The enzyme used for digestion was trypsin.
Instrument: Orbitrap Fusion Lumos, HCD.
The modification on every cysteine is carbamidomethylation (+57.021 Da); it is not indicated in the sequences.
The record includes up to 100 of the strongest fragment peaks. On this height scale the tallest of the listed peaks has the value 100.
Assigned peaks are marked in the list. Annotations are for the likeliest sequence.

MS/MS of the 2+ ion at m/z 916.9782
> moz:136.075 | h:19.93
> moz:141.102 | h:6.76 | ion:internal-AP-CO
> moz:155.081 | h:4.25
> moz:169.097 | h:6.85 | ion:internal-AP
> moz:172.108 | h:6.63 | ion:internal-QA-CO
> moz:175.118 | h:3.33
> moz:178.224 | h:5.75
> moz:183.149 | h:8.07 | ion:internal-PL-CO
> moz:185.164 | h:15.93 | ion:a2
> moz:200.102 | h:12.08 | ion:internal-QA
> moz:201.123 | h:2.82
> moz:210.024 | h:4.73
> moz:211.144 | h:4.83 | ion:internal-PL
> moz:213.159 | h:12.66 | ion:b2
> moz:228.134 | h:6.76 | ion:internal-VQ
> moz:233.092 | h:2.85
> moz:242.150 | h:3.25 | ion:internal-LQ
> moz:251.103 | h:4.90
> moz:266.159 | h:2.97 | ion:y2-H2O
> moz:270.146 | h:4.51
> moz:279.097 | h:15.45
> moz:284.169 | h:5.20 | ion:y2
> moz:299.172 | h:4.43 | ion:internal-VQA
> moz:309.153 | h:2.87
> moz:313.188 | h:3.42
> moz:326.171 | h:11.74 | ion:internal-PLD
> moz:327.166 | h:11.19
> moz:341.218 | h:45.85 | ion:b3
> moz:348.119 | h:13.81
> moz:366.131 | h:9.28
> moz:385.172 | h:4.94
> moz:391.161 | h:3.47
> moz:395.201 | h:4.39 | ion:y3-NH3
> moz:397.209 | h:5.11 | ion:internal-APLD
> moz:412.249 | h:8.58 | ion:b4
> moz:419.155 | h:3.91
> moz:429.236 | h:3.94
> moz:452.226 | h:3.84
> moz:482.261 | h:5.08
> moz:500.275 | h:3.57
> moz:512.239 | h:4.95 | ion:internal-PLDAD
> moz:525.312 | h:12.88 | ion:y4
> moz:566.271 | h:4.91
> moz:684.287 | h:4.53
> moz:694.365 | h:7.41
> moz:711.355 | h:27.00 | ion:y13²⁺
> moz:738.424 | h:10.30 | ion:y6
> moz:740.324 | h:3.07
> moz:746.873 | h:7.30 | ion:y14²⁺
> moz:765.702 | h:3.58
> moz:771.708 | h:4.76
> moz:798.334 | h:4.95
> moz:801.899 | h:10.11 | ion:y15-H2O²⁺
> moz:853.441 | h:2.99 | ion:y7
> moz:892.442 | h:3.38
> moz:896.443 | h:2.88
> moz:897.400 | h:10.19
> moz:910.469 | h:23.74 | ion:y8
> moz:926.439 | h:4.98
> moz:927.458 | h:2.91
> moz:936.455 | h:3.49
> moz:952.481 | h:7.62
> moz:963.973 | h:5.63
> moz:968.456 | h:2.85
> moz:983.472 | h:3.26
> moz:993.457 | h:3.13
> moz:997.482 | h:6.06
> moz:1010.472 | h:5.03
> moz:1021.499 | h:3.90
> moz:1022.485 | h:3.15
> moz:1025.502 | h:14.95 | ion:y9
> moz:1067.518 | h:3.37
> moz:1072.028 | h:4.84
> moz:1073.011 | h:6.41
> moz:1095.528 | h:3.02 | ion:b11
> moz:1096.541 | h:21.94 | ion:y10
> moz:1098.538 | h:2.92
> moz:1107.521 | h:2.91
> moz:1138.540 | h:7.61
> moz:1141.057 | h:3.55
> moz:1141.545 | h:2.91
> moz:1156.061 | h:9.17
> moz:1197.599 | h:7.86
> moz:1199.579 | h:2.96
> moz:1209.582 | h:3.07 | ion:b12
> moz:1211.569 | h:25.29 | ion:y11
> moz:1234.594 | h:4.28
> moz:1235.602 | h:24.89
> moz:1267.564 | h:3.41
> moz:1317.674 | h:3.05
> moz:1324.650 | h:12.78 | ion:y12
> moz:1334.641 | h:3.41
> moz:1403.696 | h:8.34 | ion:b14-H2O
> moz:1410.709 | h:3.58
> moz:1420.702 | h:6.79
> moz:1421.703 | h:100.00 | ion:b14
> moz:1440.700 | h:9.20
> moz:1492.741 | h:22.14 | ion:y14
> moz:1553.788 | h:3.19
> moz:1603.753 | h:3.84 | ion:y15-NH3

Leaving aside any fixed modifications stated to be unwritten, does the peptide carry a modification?
Yes. Modification list: a heavy SILAC label on K17.

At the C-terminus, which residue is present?
It is lysine (K).

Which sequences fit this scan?
LVQAPLDADGDNVLQEK[Label:13C(6)15N(2)] 99%

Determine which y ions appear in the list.
y2, y4, y6, y7, y8, y9, y10, y11, y12, y13 and y14.

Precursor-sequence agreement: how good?
m/z (calc) = 916.9776; error = +0.6 ppm.

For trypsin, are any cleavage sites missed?
Missed sites: 0.

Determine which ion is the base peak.
The ion observed at m/z 1421.703 is b14. It represents the first 14 residues (LVQAPLDADGDNVL), charge 1+.